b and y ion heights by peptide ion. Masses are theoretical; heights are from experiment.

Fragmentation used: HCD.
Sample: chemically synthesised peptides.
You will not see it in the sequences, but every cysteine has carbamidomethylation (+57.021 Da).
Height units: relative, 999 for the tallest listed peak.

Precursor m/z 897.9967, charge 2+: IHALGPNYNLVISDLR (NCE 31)
mz 175.119 intens 60 <y1>
mz 251.150 intens 809 <b2>
mz 288.203 intens 569 <y2>
mz 322.187 intens 999 <b3>
mz 403.230 intens 20 <y3>
mz 435.271 intens 130 <b4>
mz 490.262 intens 60 <y4>
mz 492.293 intens 130 <b5>
mz 603.346 intens 90 <y5>
mz 652.354 intens 30 <y11^2>
mz 680.865 intens 20 <y12^2>
mz 702.414 intens 90 <y6>
mz 703.389 intens 20 <b7>
mz 772.925 intens 10 <y14^2>
mz 815.499 intens 60 <y7>
mz 841.455 intens 270 <y15^2>
mz 866.452 intens 20 <b8>
mz 929.541 intens 90 <y8>
mz 980.495 intens 30 <b9>
mz 1092.605 intens 70 <y9>
mz 1093.579 intens 40 <b10>
mz 1192.647 intens 40 <b11>
mz 1206.648 intens 30 <y10>
mz 1303.700 intens 430 <y11>
mz 1305.731 intens 20 <b12>
mz 1360.722 intens 779 <y12>
mz 1473.806 intens 450 <y13>
mz 1507.790 intens 30 <b14>
mz 1544.843 intens 589 <y14>

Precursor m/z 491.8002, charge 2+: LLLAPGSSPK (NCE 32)
mz 147.113 intens 10 <y1>
mz 227.175 intens 649 <b2>
mz 244.166 intens 120 <y2>
mz 286.656 intens 230 <y6^2>
mz 322.174 intens 10 <y7^2>
mz 331.198 intens 60 <y3>
mz 340.259 intens 160 <b3>
mz 411.297 intens 20 <b4>
mz 418.230 intens 20 <y4>
mz 475.251 intens 40 <y5>
mz 572.304 intens 999 <y6>
mz 643.341 intens 390 <y7>
mz 756.425 intens 609 <y8>
mz 869.509 intens 60 <y9>

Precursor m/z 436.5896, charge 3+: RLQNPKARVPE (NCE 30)
mz 148.060 intens 210 <y1>
mz 245.113 intens 400 <y2>
mz 270.192 intens 90 <b2>
mz 305.177 intens 40 <b5^2>
mz 350.211 intens 20 <y6^2>
mz 398.251 intens 260 <b3>
mz 398.737 intens 320 <y7^2>
mz 404.743 intens 30 <b7^2>
mz 482.794 intens 120 <b8^2>
mz 500.283 intens 90 <y4>
mz 512.294 intens 699 <b4>
mz 519.788 intens 40 <y9^2>
mz 532.328 intens 80 <b9^2>
mz 571.320 intens 999 <y5>
mz 609.347 intens 30 <b5>
mz 699.415 intens 160 <y6>
mz 796.468 intens 120 <y7>

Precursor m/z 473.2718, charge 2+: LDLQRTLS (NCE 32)
mz 106.050 intens 80 <y1>
mz 219.134 intens 50 <y2>
mz 229.118 intens 390 <b2>
mz 313.685 intens 30 <b5^2>
mz 342.202 intens 40 <b3>
mz 359.216 intens 60 <y6^2>
mz 364.208 intens 30 <b6^2>
mz 416.730 intens 10 <y7^2>
mz 476.283 intens 270 <y4>
mz 604.341 intens 539 <y5>
mz 626.362 intens 90 <b5>
mz 717.425 intens 989 <y6>
mz 727.410 intens 280 <b6>
mz 832.452 intens 999 <y7>
mz 840.494 intens 30 <b7>

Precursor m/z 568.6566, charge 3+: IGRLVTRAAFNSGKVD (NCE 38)
mz 134.045 intens 40 <y1>
mz 233.113 intens 130 <y2>
mz 361.208 intens 30 <y3>
mz 398.761 intens 60 <b7^2>
mz 418.230 intens 10 <y4>
mz 434.280 intens 20 <b8^2>
mz 440.298 intens 40 <b4>
mz 469.798 intens 80 <b9^2>
mz 539.366 intens 50 <b5>
mz 543.333 intens 130 <b10^2>
mz 600.354 intens 300 <b11^2>
mz 640.414 intens 10 <b6>
mz 643.870 intens 230 <b12^2>
mz 672.381 intens 999 <b13^2>
mz 736.428 intens 679 <b14^2>

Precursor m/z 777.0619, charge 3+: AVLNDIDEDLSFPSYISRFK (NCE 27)
mz 147.113 intens 36 <y1>
mz 171.113 intens 803 <b2>
mz 284.197 intens 232 <b3>
mz 294.181 intens 36 <y2>
mz 398.240 intens 71 <b4>
mz 450.282 intens 18 <y3>
mz 499.277 intens 321 <y8^2>
mz 513.267 intens 178 <b5>
mz 537.314 intens 125 <y4>
mz 572.811 intens 107 <y9^2>
mz 616.327 intens 71 <y10^2>
mz 626.351 intens 36 <b6>
mz 650.398 intens 71 <y5>
mz 672.869 intens 161 <y11^2>
mz 730.383 intens 107 <y12^2>
mz 794.904 intens 214 <y13^2>
mz 813.462 intens 71 <y6>
mz 852.417 intens 731 <y14^2>
mz 870.420 intens 36 <b8>
mz 900.494 intens 143 <y7>
mz 908.959 intens 446 <y15^2>
mz 966.473 intens 589 <y16^2>
mz 997.547 intens 731 <y8>
mz 1023.494 intens 999 <y17^2>
mz 1080.036 intens 820 <y18^2>
mz 1092.036 intens 36 <b19^2>
mz 1144.615 intens 107 <y9>
mz 1231.647 intens 178 <y10>
mz 1344.731 intens 71 <y11>
mz 1459.758 intens 36 <y12>

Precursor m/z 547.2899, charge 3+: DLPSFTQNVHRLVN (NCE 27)
mz 133.061 intens 44 <y1>
mz 229.118 intens 178 <b2>
mz 501.314 intens 44 <y4>
mz 540.799 intens 67 <y9^2>
mz 614.333 intens 178 <y10^2>
mz 638.373 intens 89 <y5>
mz 657.849 intens 333 <y11^2>
mz 706.376 intens 999 <y12^2>
mz 979.543 intens 22 <y8>

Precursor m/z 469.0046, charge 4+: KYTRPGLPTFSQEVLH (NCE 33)
mz 156.077 intens 999 <y1>
mz 269.161 intens 380 <y2>
mz 292.166 intens 20 <b2>
mz 313.169 intens 20 <y5^2>
mz 352.198 intens 10 <b6^2>
mz 356.685 intens 20 <y6^2>
mz 368.229 intens 130 <y3>
mz 393.213 intens 10 <b3>
mz 408.740 intens 310 <b7^2>
mz 416.896 intens 30 <b11^3>
mz 457.266 intens 140 <b8^2>
mz 497.272 intens 230 <y4>
mz 507.790 intens 480 <b9^2>
mz 549.314 intens 30 <b4>
mz 573.314 intens 20 <b15^3>
mz 581.324 intens 120 <b10^2>
mz 624.840 intens 40 <b11^2>
mz 625.330 intens 80 <y5>
mz 703.389 intens 10 <b6>
mz 712.362 intens 90 <y6>
mz 816.473 intens 100 <b7>
mz 859.467 intens 10 <b15^2>
mz 1014.573 intens 30 <b9>

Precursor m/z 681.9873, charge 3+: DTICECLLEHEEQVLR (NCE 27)
mz 175.119 intens 20 <y1>
mz 217.082 intens 140 <b2>
mz 330.166 intens 30 <b3>
mz 455.741 intens 20 <y7^2>
mz 490.197 intens 10 <b4>
mz 520.262 intens 20 <y8^2>
mz 576.804 intens 60 <y9^2>
mz 633.346 intens 40 <y10^2>
mz 644.373 intens 10 <y5>
mz 713.361 intens 160 <y11^2>
mz 773.415 intens 30 <y6>
mz 777.883 intens 300 <y12^2>
mz 857.898 intens 999 <y13^2>
mz 910.474 intens 40 <y7>
mz 914.440 intens 290 <y14^2>
mz 1039.517 intens 30 <y8>
mz 1152.601 intens 20 <y9>

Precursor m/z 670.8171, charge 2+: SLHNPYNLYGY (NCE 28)
mz 182.081 intens 519 <y1>
mz 201.123 intens 20 <b2>
mz 239.103 intens 799 <y2>
mz 338.182 intens 100 <b3>
mz 402.166 intens 330 <y3>
mz 413.696 intens 200 <b7^2>
mz 452.225 intens 400 <b4>
mz 470.238 intens 290 <b8^2>
mz 515.250 intens 40 <y4>
mz 549.278 intens 30 <b5>
mz 551.769 intens 50 <b9^2>
mz 580.280 intens 50 <b10^2>
mz 629.293 intens 10 <y5>
mz 712.341 intens 120 <b6>
mz 826.384 intens 509 <b7>
mz 889.409 intens 20 <y7>
mz 939.468 intens 999 <b8>
mz 1102.532 intens 290 <b9>
mz 1159.553 intens 140 <b10>

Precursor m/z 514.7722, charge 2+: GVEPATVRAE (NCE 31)
mz 148.060 intens 20 <y1>
mz 157.097 intens 340 <b2>
mz 219.098 intens 20 <y2>
mz 286.140 intens 80 <b3>
mz 288.161 intens 10 <y5^2>
mz 323.680 intens 20 <y6^2>
mz 372.206 intens 779 <y7^2>
mz 375.199 intens 140 <y3>
mz 474.267 intens 160 <y4>
mz 575.315 intens 240 <y5>
mz 646.352 intens 210 <y6>
mz 743.405 intens 999 <y7>
mz 872.447 intens 110 <y8>

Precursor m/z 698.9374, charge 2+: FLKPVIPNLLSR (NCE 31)
mz 175.119 intens 10 <y1>
mz 261.160 intens 50 <b2>
mz 389.255 intens 30 <b3>
mz 486.307 intens 10 <b4>
mz 504.814 intens 60 <y9^2>
mz 568.861 intens 230 <y10^2>
mz 585.376 intens 30 <b5>
mz 698.460 intens 250 <b6>
mz 699.415 intens 529 <y6>
mz 812.499 intens 60 <y7>
mz 911.567 intens 50 <y8>
mz 1008.620 intens 999 <y9>
mz 1136.715 intens 30 <y10>

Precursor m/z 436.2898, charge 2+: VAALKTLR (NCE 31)
mz 171.113 intens 599 <b2>
mz 175.119 intens 130 <y1>
mz 242.150 intens 330 <b3>
mz 259.176 intens 100 <y4^2>
mz 288.203 intens 60 <y2>
mz 315.719 intens 230 <y5^2>
mz 351.237 intens 470 <y6^2>
mz 386.756 intens 999 <y7^2>
mz 389.251 intens 470 <y3>
mz 517.346 intens 889 <y4>
mz 630.430 intens 549 <y5>
mz 701.467 intens 999 <y6>
mz 772.504 intens 440 <y7>

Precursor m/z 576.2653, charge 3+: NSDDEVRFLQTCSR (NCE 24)
mz 202.082 intens 200 <b2>
mz 262.118 intens 20 <y4^2>
mz 317.109 intens 20 <b3>
mz 326.148 intens 20 <y5^2>
mz 422.182 intens 20 <y3>
mz 432.136 intens 10 <b4>
mz 523.229 intens 150 <y4>
mz 534.274 intens 130 <y8^2>
mz 561.179 intens 20 <b5>
mz 583.809 intens 210 <y9^2>
mz 648.330 intens 150 <y10^2>
mz 651.288 intens 190 <y5>
mz 705.843 intens 370 <y11^2>
mz 763.357 intens 999 <y12^2>
mz 764.372 intens 230 <y6>
mz 806.873 intens 430 <y13^2>
mz 911.440 intens 10 <y7>
mz 963.417 intens 20 <b8>